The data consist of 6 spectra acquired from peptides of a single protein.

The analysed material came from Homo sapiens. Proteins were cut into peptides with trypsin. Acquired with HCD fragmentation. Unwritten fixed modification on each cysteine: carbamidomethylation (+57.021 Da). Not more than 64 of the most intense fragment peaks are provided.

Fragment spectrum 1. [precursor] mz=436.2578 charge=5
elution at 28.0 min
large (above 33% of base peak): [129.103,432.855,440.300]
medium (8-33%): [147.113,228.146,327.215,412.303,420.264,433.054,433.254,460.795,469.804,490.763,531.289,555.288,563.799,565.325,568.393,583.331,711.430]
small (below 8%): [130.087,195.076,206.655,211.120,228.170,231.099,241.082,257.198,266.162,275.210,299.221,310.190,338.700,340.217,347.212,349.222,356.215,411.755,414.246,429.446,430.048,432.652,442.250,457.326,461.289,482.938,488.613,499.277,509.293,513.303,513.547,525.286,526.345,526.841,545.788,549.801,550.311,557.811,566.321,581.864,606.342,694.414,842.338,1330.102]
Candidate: ARVLKEEGNELVKKGNHKK (almost certain)
Peaks accounted for: 147.113 -> y1 | 275.210 -> y2 | 583.331 -> y5 | 711.430 -> y6 | 356.215 -> y6++ | 420.264 -> y7++ | 469.804 -> y8++ | 526.345 -> y9++ | 228.146 -> b2 | 327.215 -> b3 | 440.300 -> b4 | 568.393 -> b5 | 349.222 -> b6++ | 442.250 -> b8++ | 499.277 -> b9++ | 563.799 -> b10++ | 129.103 -> y1-H2O | 130.087 -> y1-NH3 | 257.198 -> y2-H2O | 509.293 -> y4-NH3 | 411.755 -> y7-NH3++ | 461.289 -> y8-NH3++ | 581.864 -> y10-H2O++ | 211.120 -> b2-NH3 | 310.190 -> b3-NH3 | 340.217 -> b6-H2O++ | 433.254 -> b8-H2O++ | 490.763 -> b9-NH3++ | 555.288 -> b10-NH3++ | 299.221 -> a3 | 412.303 -> a4 | 432.652 -> precursor-H2O^5 | 432.855 -> precursor-NH3^5 | 228.170 -> int. VK | 266.162 -> int. HK | 433.054 -> precursor-NH3^5 M+1

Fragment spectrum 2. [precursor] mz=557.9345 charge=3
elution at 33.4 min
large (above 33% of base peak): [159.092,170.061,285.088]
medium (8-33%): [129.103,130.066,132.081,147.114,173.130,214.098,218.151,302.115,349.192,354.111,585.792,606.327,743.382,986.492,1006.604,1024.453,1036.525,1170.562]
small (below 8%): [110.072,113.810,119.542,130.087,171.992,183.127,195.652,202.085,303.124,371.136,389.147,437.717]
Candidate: WN(deam)SLPSENHKEMAK (almost certain)
Peaks accounted for: 147.114 -> y1 | 218.151 -> y2 | 349.192 -> y3 | 606.327 -> y5 | 743.382 -> y6 | 1170.562 -> y10 | 585.792 -> y10++ | 302.115 -> b2 | 389.147 -> b3 | 129.103 -> y1-H2O | 130.087 -> y1-NH3 | 285.088 -> b2-NH3 | 371.136 -> b3-H2O | 110.072 -> imm(H) | 159.092 -> imm(W)

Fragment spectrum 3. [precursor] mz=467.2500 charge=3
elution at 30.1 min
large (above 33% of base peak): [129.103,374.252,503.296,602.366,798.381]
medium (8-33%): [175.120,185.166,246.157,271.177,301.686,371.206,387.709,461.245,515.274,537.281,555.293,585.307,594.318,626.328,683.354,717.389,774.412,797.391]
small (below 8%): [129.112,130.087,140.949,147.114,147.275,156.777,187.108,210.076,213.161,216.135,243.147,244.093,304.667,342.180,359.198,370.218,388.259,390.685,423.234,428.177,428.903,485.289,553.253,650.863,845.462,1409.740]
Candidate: N(deam)RVPSAGDVEKAR (almost certain)
Peaks accounted for: 175.120 -> y1 | 246.157 -> y2 | 374.252 -> y3 | 503.296 -> y4 | 602.366 -> y5 | 301.686 -> y5++ | 717.389 -> y6 | 359.198 -> y6++ | 774.412 -> y7 | 387.709 -> y7++ | 845.462 -> y8 | 423.234 -> y8++ | 515.274 -> y10++ | 371.206 -> b3 | 555.293 -> b5 | 626.328 -> b6 | 683.354 -> b7 | 342.180 -> b7++ | 798.381 -> b8 | 485.289 -> y4-H2O | 243.147 -> y4-H2O++ | 537.281 -> b5-H2O | 304.667 -> b6-H2O++ | 390.685 -> b8-H2O++ | 461.245 -> precursor-H2O+++ | 244.093 -> int. AGD | 428.177 -> int. PSAGD

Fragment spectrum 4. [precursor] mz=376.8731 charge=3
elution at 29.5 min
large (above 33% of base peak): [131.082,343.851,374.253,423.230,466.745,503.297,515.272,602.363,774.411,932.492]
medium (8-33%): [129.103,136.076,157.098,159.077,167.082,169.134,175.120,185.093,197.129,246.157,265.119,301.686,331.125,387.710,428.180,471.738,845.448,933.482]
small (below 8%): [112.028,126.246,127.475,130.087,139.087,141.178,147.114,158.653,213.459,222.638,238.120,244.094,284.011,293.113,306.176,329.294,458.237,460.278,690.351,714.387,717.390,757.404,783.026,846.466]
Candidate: VPSAGDVEKAR (almost certain)
Peaks accounted for: 175.120 -> y1 | 246.157 -> y2 | 374.253 -> y3 | 503.297 -> y4 | 602.363 -> y5 | 301.686 -> y5++ | 717.390 -> y6 | 774.411 -> y7 | 387.710 -> y7++ | 845.448 -> y8 | 423.230 -> y8++ | 932.492 -> y9 | 466.745 -> y9++ | 515.272 -> y10++ | 343.851 -> y10+++ | 197.129 -> b2 | 458.237 -> y9-NH3++ | 169.134 -> a2 | 131.082 -> int. SA-CO | 157.098 -> int. PS-CO | 159.077 -> int. SA | 167.082 -> int. PS-H2O | 185.093 -> int. PS | 244.094 -> int. AGD | 331.125 -> int. SAGD | 428.180 -> int. PSAGD

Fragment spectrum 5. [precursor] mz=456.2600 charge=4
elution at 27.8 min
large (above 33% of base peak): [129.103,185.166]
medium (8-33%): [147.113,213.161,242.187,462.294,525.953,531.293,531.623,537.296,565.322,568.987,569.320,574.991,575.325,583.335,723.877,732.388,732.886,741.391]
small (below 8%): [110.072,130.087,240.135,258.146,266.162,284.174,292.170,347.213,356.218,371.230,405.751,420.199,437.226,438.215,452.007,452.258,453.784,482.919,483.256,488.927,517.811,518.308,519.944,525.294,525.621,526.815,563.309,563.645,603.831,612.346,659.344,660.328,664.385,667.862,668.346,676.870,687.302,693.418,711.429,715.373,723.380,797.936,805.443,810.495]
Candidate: VLKEEGNELVKKGNHK (almost certain)
Peaks accounted for: 147.113 -> y1 | 284.174 -> y2 | 583.335 -> y5 | 292.170 -> y5++ | 711.429 -> y6 | 356.218 -> y6++ | 810.495 -> y7 | 405.751 -> y7++ | 462.294 -> y8++ | 526.815 -> y9++ | 612.346 -> y11++ | 676.870 -> y12++ | 741.391 -> y13++ | 805.443 -> y14++ | 537.296 -> y14+++ | 574.991 -> y15+++ | 213.161 -> b2 | 129.103 -> y1-H2O | 130.087 -> y1-NH3 | 266.162 -> y2-H2O | 437.226 -> y4-H2O | 438.215 -> y4-NH3 | 453.784 -> y8-NH3++ | 517.811 -> y9-H2O++ | 518.308 -> y9-NH3++ | 575.325 -> y10-NH3++ | 603.831 -> y11-NH3++ | 667.862 -> y12-H2O++ | 732.388 -> y13-H2O++ | 732.886 -> y13-NH3++ | 185.166 -> a2 | 452.007 -> precursor-NH3++++ | 240.135 -> int. KE-H2O | 242.187 -> int. LK | 258.146 -> int. KE | 371.230 -> int. LKE | 110.072 -> imm(H) | 452.258 -> precursor-NH3++++ M+1

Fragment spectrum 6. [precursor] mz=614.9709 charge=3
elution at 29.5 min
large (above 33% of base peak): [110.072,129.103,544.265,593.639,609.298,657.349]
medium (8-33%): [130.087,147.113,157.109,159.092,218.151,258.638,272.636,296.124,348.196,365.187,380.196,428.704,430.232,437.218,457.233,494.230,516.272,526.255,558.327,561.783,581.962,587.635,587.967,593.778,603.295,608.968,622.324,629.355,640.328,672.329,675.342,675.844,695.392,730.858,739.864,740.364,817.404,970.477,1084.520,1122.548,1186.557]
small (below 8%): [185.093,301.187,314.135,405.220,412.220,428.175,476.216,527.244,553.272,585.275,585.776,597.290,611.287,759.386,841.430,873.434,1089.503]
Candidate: RWNSLPSENHKEM(ox)AK (almost certain)
Peaks accounted for: 147.113 -> y1 | 218.151 -> y2 | 365.187 -> y3 | 494.230 -> y4 | 622.324 -> y5 | 759.386 -> y6 | 380.196 -> y6++ | 873.434 -> y7 | 437.218 -> y7++ | 1089.503 -> y9 | 1186.557 -> y10 | 593.778 -> y10++ | 457.233 -> b3 | 544.265 -> b4 | 272.636 -> b4++ | 657.349 -> b5 | 841.430 -> b7 | 970.477 -> b8 | 1084.520 -> b9 | 675.342 -> b11++ | 739.864 -> b12++ | 129.103 -> y1-H2O | 130.087 -> y1-NH3 | 301.187 -> y3-CH4SO | 430.232 -> y4-CH4SO | 476.216 -> y4-H2O | 558.327 -> y5-CH4SO | 348.196 -> y6-CH4SO++ | 405.220 -> y7-CH4SO++ | 428.704 -> y7-NH3++ | 561.783 -> y10-CH4SO++ | 585.275 -> y10-NH3++ | 526.255 -> b4-H2O | 640.328 -> b5-NH3 | 412.220 -> b7-H2O++ | 730.858 -> b12-H2O++ | 516.272 -> a4 | 629.355 -> a5 | 593.639 -> precursor-CH4SO+++ | 608.968 -> precursor-H2O+++ | 609.298 -> precursor-NH3+++ | 185.093 -> int. PS | 296.124 -> int. PSE-H2O | 314.135 -> int. PSE | 110.072 -> imm(H) | 159.092 -> imm(W) | 585.776 -> y10-NH3++ M+1 | 675.844 -> b11++ M+1 | 740.364 -> b12++ M+1

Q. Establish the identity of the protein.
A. Mitochondrial import receptor subunit TOM34 (TOMM34, Q15785).

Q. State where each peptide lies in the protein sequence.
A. RWNSLPSENHKEMAK (157-171), WNSLPSENHKEMAK (158-171), NRVPSAGDVEKAR (182-194), VPSAGDVEKAR (184-194), ARVLKEEGNELVKKGNHKK (193-211), VLKEEGNELVKKGNHK (195-210).

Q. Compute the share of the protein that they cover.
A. Coverage = 45/309 residues = 15%.